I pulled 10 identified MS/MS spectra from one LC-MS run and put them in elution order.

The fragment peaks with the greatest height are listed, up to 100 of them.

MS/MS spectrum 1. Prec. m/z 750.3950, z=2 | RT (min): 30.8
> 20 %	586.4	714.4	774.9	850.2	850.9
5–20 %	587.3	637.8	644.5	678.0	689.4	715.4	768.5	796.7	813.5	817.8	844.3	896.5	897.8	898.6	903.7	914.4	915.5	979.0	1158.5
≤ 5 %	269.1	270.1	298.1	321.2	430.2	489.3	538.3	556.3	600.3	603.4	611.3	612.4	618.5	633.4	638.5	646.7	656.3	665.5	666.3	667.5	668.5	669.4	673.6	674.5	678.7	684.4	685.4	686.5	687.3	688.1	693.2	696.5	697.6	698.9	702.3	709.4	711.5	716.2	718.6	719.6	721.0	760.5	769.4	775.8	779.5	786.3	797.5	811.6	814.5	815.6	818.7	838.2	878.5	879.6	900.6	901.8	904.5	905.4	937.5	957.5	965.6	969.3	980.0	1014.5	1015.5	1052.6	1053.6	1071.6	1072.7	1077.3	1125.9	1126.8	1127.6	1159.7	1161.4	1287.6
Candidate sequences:
1. AFWRQPAGPGSGIR	high
Modifications: none
Precursor mass error: -2.6 ppm
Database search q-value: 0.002
Order not shown by the fragments: A1-Q5, A7-G8, P9-R14
Annotated peaks: y6 = 586.4, y8 = 714.4, b8 = 914.4, b8-H2O = 896.5, y6 13C = 587.3, b6-H2O = 768.5, y8 13C = 715.4, b8 13C = 915.5, b5 = 689.4, b6 = 786.3, y9 = 811.6, y8-H2O = 696.5

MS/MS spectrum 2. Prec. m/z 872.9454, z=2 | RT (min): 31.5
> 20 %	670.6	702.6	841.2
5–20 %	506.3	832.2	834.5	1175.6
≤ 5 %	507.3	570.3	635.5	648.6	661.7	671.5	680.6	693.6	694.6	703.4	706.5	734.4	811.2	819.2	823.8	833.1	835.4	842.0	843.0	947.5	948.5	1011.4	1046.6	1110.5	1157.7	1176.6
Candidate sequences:
1. LLDHRVPQTDM(ox)TFR	high
Modifications: oxidation on M11
Precursor mass error: +2.1 ppm
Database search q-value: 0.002
Order not shown by the fragments: L1-D3, H4-V6, P7-D10, M11-R14
Annotated peaks: y11²⁺ = 702.6, b10 = 1175.6, y8²⁺ = 506.3, y4 = 570.3, b10 13C = 1176.6, y8 = 1011.4

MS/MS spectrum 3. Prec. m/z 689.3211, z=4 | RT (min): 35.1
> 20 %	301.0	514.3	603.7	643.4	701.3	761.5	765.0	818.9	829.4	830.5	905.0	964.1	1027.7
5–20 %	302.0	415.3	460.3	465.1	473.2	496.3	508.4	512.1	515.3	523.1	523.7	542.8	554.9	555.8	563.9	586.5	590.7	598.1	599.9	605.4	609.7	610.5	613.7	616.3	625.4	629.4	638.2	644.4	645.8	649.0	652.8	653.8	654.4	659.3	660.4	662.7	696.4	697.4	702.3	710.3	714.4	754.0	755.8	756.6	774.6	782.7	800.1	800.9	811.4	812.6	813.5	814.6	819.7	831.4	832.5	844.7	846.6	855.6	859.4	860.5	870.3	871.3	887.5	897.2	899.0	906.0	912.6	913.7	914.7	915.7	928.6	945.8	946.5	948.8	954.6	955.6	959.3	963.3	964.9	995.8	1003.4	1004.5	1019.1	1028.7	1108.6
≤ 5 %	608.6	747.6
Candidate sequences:
1. YHGDPMPC(cam)PKEDTPNSVWEPAKAK	very high
Modifications: carbamidomethylation on C8
Precursor mass error: -0.9 ppm
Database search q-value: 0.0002
Order not shown by the fragments: Y1-H2, G3-D4, P5-M6, P7-C8, P9-D12, P14-N15, P20-K24
Annotated peaks: y7 = 829.4, y22³⁺ = 818.9, y20³⁺ = 761.5, b16-H2O²⁺ = 905.0, y5 = 514.3, b13²⁺ = 765.0, y7 13C = 830.5, b6 = 701.3, y6 = 643.4, y18²⁺ = 1027.7, b4 = 473.2, b17-H2O²⁺ = 954.6, y5 13C = 515.3, b17²⁺ = 963.3, b15²⁺ or b23³⁺ = 870.3, y9²⁺ = 508.4, y7²⁺ = 415.3, b6 13C = 702.3, y8 = 928.6, b12²⁺ = 714.4, y6 13C = 644.4, y16²⁺ = 899.0

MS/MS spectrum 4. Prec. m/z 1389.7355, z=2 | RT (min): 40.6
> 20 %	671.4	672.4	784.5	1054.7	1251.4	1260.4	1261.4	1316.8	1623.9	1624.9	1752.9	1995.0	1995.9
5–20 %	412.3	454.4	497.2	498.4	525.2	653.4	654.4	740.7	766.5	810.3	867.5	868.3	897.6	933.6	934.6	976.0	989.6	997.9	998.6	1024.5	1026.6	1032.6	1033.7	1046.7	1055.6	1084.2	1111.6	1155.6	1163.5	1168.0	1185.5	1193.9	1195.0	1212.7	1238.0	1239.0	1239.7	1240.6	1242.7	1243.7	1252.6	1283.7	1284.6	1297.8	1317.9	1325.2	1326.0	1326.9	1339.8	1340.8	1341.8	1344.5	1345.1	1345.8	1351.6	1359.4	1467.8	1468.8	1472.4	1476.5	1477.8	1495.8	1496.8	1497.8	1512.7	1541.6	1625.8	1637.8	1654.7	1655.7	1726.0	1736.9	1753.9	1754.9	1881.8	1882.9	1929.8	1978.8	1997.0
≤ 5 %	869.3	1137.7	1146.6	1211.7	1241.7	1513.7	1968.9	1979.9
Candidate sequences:
1. ALRLPPTTTC(cam)QQQKEELLPAQDIK	high
Modifications: carbamidomethylation on C10
Precursor mass error: -6.5 ppm
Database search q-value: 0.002
Order not shown by the fragments: A1-L2, R3-L4, P5-C10, P19-D22
Annotated peaks: b22²⁺ = 1260.4, y6 = 671.4, b18²⁺ = 1054.7, b14 = 1623.9, b17 = 1995.0, b14 13C = 1624.9, y7 = 784.5, b15 = 1752.9, y6 13C = 672.4, b23²⁺ = 1316.8, b17 13C = 1995.9, b16 = 1881.8, y10 = 1155.6, b13 13C = 1496.8, b11 = 1239.7, b15 13C = 1753.9, b13 = 1495.8, b4 = 454.4, b11 13C = 1240.6, y9 = 1026.6, a13 = 1467.8, b16 13C = 1882.9, y8 = 897.6, y6-H2O = 653.4, b10 = 1111.6, y11 = 1283.7, y11 13C = 1284.6, y7-H2O = 766.5, y22²⁺ = 1297.8, b13-H2O = 1477.8, b9-H2O = 933.6, y10-H2O = 1137.7, a11 = 1211.7

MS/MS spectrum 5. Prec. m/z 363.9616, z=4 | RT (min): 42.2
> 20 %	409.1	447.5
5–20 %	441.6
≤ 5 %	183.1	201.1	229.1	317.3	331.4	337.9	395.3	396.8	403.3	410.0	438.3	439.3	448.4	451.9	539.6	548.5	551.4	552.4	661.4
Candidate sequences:
1. LDFREIQIYKK	very high
Modifications: none
Precursor mass error: +2.5 ppm
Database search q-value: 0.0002
Order not shown by the fragments: R4-Q7, Y9-K11
Annotated peaks: y10³⁺ = 447.5, y9³⁺ = 409.1, y4 = 551.4, y3 = 438.3, b2 = 229.1, y8²⁺ = 539.6, y4 13C = 552.4, y3 13C = 439.3

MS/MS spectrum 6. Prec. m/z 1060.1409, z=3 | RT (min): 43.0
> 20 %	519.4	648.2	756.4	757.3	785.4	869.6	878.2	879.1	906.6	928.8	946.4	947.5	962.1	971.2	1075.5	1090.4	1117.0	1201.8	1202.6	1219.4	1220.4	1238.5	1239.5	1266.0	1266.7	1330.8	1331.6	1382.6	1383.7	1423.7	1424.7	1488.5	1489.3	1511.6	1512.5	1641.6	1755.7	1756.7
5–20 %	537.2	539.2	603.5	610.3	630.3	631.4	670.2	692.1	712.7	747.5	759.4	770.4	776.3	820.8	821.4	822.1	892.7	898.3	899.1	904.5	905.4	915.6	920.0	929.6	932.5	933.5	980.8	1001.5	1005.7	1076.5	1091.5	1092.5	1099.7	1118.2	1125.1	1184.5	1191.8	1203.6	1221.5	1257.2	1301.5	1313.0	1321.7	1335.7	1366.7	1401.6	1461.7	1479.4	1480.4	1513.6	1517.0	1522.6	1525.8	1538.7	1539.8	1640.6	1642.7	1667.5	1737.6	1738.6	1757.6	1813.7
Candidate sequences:
1. GTFAHRDFSAEYEEDGKYEGLQEWEGK	very high
Modifications: none
Precursor mass error: +1.8 ppm
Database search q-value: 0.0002
Order not shown by the fragments: G1-A4, H5-R6, S9-A10, G20-L21, W24-E25, G26-K27
Annotated peaks: y10 = 1238.5, y8 = 946.4, b17²⁺ = 971.2, y10 13C = 1239.5, b15 13C = 1756.7, b23²⁺ = 1330.8, b11 = 1219.4, b7 = 785.4, b11 13C = 1220.4, y8 13C = 947.5, b15 = 1755.7, y12 or b24²⁺ = 1423.7, y5 = 648.2, b19²⁺ = 1117.0, b16²⁺ = 906.6, b25²⁺ = 1488.5, b15²⁺ = 878.2, b12 = 1382.6, b13 = 1511.6, b12 13C = 1383.7, y9 = 1075.5, b13 13C = 1512.5, b22²⁺ = 1266.0, b10 = 1090.4, b13²⁺ = 756.4, b8 = 932.5, y11 = 1366.7, b11²⁺ = 610.3, y6 = 776.3, y15²⁺ = 899.1, b14 = 1640.6, b10 13C = 1091.5, b14²⁺ = 820.8, y13 = 1538.7, y9 13C = 1076.5, b23-H2O²⁺ = 1321.7, b9-H2O = 1001.5, y23²⁺ = 1401.6, b6 = 670.2, b22-H2O²⁺ = 1257.2, y13 13C = 1539.8

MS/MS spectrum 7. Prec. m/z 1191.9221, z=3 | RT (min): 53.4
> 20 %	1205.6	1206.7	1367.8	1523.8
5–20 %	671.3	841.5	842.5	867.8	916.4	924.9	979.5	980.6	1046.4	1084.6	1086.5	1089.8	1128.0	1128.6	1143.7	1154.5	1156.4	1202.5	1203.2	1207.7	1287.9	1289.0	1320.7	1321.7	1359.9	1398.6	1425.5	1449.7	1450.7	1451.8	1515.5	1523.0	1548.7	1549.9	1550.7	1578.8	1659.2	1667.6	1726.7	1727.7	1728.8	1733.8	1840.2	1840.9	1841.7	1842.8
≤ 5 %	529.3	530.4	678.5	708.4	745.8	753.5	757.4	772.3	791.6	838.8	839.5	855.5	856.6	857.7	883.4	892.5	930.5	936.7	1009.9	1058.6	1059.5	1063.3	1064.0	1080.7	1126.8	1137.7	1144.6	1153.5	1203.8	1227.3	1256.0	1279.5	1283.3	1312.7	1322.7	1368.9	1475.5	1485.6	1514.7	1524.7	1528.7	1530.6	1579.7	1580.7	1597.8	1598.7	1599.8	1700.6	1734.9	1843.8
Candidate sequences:
1. LKC(cam)QPVDC(cam)GIPESIENGKVEDPESTLFGSVIR	very high
Modifications: carbamidomethylation on C3 and carbamidomethylation on C8
Precursor mass error: -1.3 ppm
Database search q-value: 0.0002
Order not shown by the fragments: L1-Q4, P5-D7, C8-I14, E15-N16, G17-K18, P22-E23, F27-R32
Annotated peaks: y11 = 1205.6, y11 13C = 1206.7, y28²⁺ = 1523.0, y13 13C = 1450.7, y13 = 1449.7, y12 = 1320.7, y14 = 1548.7, b10-NH3 or y31³⁺ = 1154.5, y9 = 979.5, y16²⁺ = 867.8, b7 = 841.5, y16 = 1733.8, y14 13C = 1549.9, y12 13C = 1321.7, y9 13C = 980.6, b16 = 1840.9, y16 13C = 1734.9, y6 = 678.5, b6-H2O = 708.4, b14 = 1597.8, b14 13C = 1598.7, y8 = 892.5, y7 = 791.6

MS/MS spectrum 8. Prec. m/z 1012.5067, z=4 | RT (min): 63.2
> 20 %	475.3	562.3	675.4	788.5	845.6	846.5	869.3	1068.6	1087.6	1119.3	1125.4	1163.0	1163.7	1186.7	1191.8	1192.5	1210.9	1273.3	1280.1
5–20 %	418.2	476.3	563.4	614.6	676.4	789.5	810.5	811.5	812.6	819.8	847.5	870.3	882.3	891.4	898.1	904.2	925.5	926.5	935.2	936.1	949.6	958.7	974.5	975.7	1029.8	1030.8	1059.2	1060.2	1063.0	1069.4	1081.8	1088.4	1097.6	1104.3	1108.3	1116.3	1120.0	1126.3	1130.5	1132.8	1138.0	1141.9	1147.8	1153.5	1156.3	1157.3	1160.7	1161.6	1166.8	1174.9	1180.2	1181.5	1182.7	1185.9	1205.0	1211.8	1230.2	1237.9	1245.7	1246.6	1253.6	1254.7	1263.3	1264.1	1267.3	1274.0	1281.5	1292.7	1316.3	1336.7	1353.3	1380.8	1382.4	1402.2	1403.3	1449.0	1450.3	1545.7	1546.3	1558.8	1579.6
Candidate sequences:
1. LKDPVKMGPTVSPIC(cam)LPGTSSDYNLMDGDLGLISGWGR	high
Modifications: carbamidomethylation on C15
Precursor mass error: +0.6 ppm
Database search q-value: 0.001
Order not shown by the fragments: L1-V11, P13-I14, C15-L16, P17-M26, D27-D29, W36-R38
Annotated peaks: y8 = 845.6, b33³⁺ = 1163.0, y5 = 562.3, y6 = 675.4, y4 = 475.3, b34³⁺ = 1191.8, y8 13C = 846.5, y7 = 788.5, y6 13C = 676.4, y5 13C = 563.4, y12 = 1245.7, y22²⁺ = 1156.3, y12 13C = 1246.6, b7 or b15²⁺ = 812.6, y4 13C = 476.3, b12 = 1253.6, y3 = 418.2, b27-H2O²⁺ = 1450.3, b11 = 1166.8, y24²⁺ = 1292.7, y9 = 958.7, y7 13C = 789.5, b12 13C = 1254.7

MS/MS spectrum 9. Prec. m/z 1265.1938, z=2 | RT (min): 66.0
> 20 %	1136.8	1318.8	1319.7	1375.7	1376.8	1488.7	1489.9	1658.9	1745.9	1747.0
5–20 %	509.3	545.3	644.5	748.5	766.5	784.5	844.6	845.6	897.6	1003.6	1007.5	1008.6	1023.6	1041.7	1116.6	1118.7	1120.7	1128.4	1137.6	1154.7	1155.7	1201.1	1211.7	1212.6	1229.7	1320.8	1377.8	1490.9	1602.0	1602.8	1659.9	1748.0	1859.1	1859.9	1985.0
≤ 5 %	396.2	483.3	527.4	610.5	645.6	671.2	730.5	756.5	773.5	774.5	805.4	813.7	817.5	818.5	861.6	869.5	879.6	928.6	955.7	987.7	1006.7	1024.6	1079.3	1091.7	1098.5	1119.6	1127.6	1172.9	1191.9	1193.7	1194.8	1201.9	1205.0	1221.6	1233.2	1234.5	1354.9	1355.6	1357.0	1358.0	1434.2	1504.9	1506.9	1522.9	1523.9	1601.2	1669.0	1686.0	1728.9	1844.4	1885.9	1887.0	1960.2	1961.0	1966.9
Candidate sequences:
1. EKPQSTISGLLGPTLYAEVGDIIK	very high
Modifications: none
Precursor mass error: -0.3 ppm
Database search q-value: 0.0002
Order not shown by the fragments: E1-Q4, G20-K24
Annotated peaks: y13 = 1375.7, y13 13C = 1376.8, y14 = 1488.7, y22²⁺ or b11-H2O = 1136.8, y12 = 1318.8, y14 13C = 1489.9, y17 = 1745.9, y17 13C = 1747.0, y12 13C = 1319.7, y16 = 1658.9, y16 13C = 1659.9, b11 = 1154.7, y9 = 1007.5, y15 = 1602.0, y18 13C = 1859.9, y8 = 844.6, y5 = 545.3, b7-H2O = 766.5, b11 13C = 1155.7, y9 13C = 1008.6, y18 = 1859.1, b12 = 1211.7, b10 = 1041.7, b12 13C = 1212.6, y6 = 644.5, y10 = 1120.7, b10-H2O = 1023.6, y15 13C = 1602.8, b7 = 784.5, b19 = 1985.0, b18 = 1885.9, b16 = 1686.0, y19 = 1960.2, b12-H2O = 1193.7, b15 = 1522.9, y5-H2O = 527.4, b9 = 928.6, y7 = 773.5, b18 13C = 1887.0, b15-H2O = 1504.9, b6 = 671.2, y19 13C = 1961.0, y11 = 1221.6, b4 = 483.3, b15 13C = 1523.9, y6 13C = 645.6, b16-NH3 = 1669.0

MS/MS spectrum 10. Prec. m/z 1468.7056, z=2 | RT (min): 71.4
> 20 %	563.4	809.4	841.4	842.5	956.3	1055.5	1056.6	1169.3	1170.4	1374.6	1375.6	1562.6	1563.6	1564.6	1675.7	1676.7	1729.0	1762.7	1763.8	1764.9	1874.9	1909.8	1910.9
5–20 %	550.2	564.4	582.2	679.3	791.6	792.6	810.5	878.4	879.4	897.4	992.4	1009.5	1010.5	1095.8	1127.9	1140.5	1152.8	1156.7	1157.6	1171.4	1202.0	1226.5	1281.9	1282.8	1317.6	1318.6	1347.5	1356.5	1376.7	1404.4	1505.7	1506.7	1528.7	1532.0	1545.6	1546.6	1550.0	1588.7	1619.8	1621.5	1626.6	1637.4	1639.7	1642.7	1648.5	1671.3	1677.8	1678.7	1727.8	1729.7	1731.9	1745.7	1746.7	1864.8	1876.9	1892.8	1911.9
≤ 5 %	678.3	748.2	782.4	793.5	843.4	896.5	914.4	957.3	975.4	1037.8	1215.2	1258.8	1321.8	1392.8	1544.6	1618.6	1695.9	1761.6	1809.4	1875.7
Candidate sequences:
1. ENIQDNISLFSLGMGFDVDYDFLKR	very high
Modifications: none
Precursor mass error: -3.3 ppm
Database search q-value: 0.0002
Order not shown by the fragments: E1-Q4, N6-S8, M14-G15, F16-D17, F22-R25
Annotated peaks: y13 = 1562.6, y13 13C = 1563.6, y15 = 1762.7, y15 13C = 1763.8, y11 or b12 = 1374.6, y8 = 1055.5, y6 = 841.4, y16 = 1909.8, y20²⁺ = 1169.3, b7-H2O = 809.4, y16 13C = 1910.9, y14 = 1675.7, y4 = 563.4, y14 13C = 1676.7, y6 13C = 842.5, y7 = 956.3, y8 13C = 1056.6, y12 = 1505.7, b7-H2O 13C = 810.5, y10 = 1317.6, y10 13C = 1318.6, y12 13C = 1506.7, b8-NH3 = 897.4, y21²⁺ = 1226.5, b9-H2O = 1009.5, y15-NH3 = 1745.7, y4 13C = 564.4, y16-NH3 = 1892.8, b5-H2O = 582.2, b17-NH3 = 1864.8, y15-NH3 13C = 1746.7, b15 = 1619.8, y5 = 678.3, b8 = 914.4, y7 13C = 957.3

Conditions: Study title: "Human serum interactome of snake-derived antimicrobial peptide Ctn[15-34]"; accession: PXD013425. organism=Homo sapiens. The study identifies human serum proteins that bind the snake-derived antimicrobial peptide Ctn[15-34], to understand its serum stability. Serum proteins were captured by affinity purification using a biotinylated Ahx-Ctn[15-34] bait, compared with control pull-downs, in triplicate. Digestion protease: trypsin. Instrument used: LTQ Orbitrap Velos. Fragmentation used: CID. Fragments were measured at unit resolution, so match them within 0.5 m/z.